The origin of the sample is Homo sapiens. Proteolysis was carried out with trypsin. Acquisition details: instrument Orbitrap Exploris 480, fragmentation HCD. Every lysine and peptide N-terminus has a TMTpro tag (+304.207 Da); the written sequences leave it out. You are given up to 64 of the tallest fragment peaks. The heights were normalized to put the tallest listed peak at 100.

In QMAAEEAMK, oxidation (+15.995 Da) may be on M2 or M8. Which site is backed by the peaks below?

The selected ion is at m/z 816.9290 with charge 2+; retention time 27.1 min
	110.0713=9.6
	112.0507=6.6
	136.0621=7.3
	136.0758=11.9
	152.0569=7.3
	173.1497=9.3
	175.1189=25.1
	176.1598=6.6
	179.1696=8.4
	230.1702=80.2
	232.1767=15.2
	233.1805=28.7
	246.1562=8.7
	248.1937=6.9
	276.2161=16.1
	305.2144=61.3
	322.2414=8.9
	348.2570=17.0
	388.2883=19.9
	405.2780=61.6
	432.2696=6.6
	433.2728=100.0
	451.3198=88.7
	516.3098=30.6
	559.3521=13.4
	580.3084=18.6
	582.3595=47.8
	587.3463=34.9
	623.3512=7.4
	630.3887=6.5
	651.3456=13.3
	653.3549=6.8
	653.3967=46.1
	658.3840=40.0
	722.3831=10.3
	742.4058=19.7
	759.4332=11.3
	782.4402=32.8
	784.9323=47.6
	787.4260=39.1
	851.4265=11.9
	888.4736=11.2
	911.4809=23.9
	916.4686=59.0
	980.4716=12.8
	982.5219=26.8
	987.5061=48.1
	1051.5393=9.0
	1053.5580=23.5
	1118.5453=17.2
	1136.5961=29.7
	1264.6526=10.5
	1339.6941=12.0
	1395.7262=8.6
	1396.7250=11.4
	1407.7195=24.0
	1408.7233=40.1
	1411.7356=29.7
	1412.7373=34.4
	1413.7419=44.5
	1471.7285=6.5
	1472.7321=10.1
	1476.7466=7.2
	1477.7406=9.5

Looking at y2 at 582.3595, y3 at 653.3967 and y4 at 782.4402, the match is with M2, not with M8. M2 is the site: QM[Oxidation]AAEEAMK.

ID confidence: confident
What each peak is: 305.2144: whole tag, 405.2780: a1, 433.2728: b1, 451.3198: y1, 516.3098: b2-CH4SO, 580.3084: b2, 582.3595: y2, 587.3463: b3-CH4SO, 623.3512: a3, 651.3456: b3, 653.3967: y3, 658.3840: b4-CH4SO, 722.3831: b4, 782.4402: y4, 784.9323: parent-CH4SO 2+, 787.4260: b5-CH4SO, 851.4265: b5, 911.4809: y5, 916.4686: b6-CH4SO, 980.4716: b6, 982.5219: y6, 987.5061: b7-CH4SO, 1053.5580: y7, 1118.5453: b8-CH4SO, 1136.5961: y8-CH4SO